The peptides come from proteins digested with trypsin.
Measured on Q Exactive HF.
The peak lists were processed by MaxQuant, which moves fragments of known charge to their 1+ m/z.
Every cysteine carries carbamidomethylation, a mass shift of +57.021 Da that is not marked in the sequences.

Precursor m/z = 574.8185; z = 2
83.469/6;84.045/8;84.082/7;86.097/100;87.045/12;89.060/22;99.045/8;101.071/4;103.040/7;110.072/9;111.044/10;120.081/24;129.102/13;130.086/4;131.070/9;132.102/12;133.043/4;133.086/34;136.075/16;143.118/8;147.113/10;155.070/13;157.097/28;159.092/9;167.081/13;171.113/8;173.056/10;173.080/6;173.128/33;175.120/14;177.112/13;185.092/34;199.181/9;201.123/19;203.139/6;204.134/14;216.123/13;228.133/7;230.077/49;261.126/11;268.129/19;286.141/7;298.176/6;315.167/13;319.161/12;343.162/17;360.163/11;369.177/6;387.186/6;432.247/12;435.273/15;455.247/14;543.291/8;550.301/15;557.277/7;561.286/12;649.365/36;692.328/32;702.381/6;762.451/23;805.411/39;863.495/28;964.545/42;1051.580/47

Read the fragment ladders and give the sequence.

Taking the precursor at m/z 574.8185 with its charge of 2+, we get a neutral mass of 1147.622 Da.

y ladder, starting at 19.018 for water plus a proton, read from the C-terminus:
y1 175.120: +156.102 = R
y3 435.273: +260.153 = a mass that would fit F + L/I
y4 550.301: +115.028 = D
y5 649.365: +99.064 = V
y6 762.451: +113.086 = L/I
y7 863.495: +101.044 = T
y8 964.545: +101.050 = T
y9 1051.580: +87.035 = S
Spacing between the final y ion and MH+: 97.05 = P

The b series goes from the N-terminus, and its starting value is a proton (1.007):
b2 185.092: +184.085 = a mass that would fit P + S
b3 286.141: +101.049 = T
b4 387.186: +101.045 = T

Together the steps give PSTTLVD<gap 260.153>R, with each open stretch written as its mass. Any L could be I.

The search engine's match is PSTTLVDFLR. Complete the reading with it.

Gap 260.153 -> FL (260.152)
The peptide's calculated mass is 1147.624 Da.

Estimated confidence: 99%
Marked peaks: {"immonium L/I": 86.097, "y9": 1051.580, "y8": 964.545, "y5": 649.365, "b2": 185.092, "y7": 863.495, "a2": 157.097, "immonium F": 120.081, "y6": 762.451, "b3-H2O": 268.129, "y4": 550.301, "y3": 435.273, "y1": 175.120, "b2-H2O": 167.081, "y7++": 432.247, "b3": 286.141, "b4": 387.186, "b4-H2O": 369.177}